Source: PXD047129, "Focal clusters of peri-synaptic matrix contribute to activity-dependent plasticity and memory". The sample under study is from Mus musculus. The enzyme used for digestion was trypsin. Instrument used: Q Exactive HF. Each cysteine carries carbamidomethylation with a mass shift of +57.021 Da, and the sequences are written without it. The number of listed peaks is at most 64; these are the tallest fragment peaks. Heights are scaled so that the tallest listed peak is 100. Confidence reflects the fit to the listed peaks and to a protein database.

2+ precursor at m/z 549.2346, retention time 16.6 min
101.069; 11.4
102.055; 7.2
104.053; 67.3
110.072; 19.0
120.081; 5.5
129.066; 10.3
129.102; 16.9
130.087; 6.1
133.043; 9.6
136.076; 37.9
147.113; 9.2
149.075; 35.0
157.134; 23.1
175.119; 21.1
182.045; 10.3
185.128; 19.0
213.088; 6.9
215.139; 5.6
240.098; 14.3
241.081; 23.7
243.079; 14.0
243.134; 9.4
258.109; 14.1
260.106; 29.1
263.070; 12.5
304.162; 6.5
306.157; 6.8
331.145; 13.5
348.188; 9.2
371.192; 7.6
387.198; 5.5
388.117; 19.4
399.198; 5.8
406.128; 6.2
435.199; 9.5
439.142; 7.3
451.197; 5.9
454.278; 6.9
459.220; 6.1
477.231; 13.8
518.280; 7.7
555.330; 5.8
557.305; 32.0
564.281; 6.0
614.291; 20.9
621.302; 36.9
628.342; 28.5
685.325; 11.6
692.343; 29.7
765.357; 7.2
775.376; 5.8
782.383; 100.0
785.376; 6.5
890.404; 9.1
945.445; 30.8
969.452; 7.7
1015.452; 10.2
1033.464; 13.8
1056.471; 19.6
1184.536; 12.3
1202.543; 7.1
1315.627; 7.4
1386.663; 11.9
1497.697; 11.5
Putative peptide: (+42.01)-TDM(+15.99)AGLM(+15.99)ER (firm, 99%)
Formula: C42H72N12O18S2 | Calculated monoisotopic mass: 1096.4529 Da | Share of listed intensity explained: 31% | Protein match: Adenylyl cyclase-associated protein 2 (Cap2, Q9CYT6) | Position in protein: 2-10
Interpreted peaks: 104.053 (imm. M), 621.302 (y5), 557.305 (y5-CH4SO), 692.343 (y6), 628.342 (y6-CH4SO), 241.081 (b2-H2O), 175.119 (y1), 388.117 (b3-H2O), 890.404 (y8-CH4SO), 102.055 (imm. E), 304.162 (y2), 406.128 (b3), 564.281 (y4), 451.197 (y3), 775.376 (y7-CH4SO), 387.198 (y3-CH4SO)
Likely co-fragmented peptide: MQALEQYPAHENSK/3 at m/z 549.26, with 147.113 (y1), 260.106 (b2), 331.145 (b3), 348.188 (y3), 477.231 (y4), 614.291 (y5), 685.325 (y6), 782.383 (y7), 945.445 (y8), 1202.543 (y10), 1315.627 (y11), 1386.663 (y12)